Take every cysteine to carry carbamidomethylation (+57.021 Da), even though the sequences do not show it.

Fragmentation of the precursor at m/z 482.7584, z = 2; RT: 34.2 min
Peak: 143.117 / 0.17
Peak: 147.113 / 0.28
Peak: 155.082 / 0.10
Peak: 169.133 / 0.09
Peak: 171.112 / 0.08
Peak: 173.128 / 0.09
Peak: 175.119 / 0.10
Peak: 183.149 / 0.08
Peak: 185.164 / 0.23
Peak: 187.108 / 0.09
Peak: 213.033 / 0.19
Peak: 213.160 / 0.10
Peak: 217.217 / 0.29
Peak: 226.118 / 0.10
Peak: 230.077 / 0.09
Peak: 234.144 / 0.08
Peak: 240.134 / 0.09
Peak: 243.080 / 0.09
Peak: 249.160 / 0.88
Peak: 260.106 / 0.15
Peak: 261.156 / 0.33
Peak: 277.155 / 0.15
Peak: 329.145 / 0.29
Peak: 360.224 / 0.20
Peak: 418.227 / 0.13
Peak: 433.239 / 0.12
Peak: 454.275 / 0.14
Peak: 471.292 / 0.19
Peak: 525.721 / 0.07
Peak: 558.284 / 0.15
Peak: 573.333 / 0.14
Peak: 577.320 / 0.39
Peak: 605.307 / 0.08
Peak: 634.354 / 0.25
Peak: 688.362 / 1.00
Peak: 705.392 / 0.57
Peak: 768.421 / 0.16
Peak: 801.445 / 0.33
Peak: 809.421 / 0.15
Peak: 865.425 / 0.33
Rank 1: YLDNVVNK, 0.99
Modifications: none
Molecular formula: C43H69N11O14
Theoretical neutral mass: 963.5025 Da
Precursor error: -0.3 ppm
Share of listed intensity explained: 42%
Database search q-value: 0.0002
From protein: TBC1 domain family member 9B (TBC1D9B, A7MBG5)
Location: 730-737
Species: Bos taurus
Neutral mass: 963.502 Da
Peak identities: y_1 147.113 | y_2 261.156 | y_3 360.224 | y_5 573.333 | y_6 688.362 | y_7 801.445 | b_2 277.155 | a_2 249.160 | internal-DNV 329.145

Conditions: Species sampled: Bos taurus. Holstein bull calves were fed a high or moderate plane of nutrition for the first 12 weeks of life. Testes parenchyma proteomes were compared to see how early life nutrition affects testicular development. Conditions of this sample: material: testes parenchyma. The protein sample was treated with trypsin for digestion. Acquisition: HCD on Q Exactive.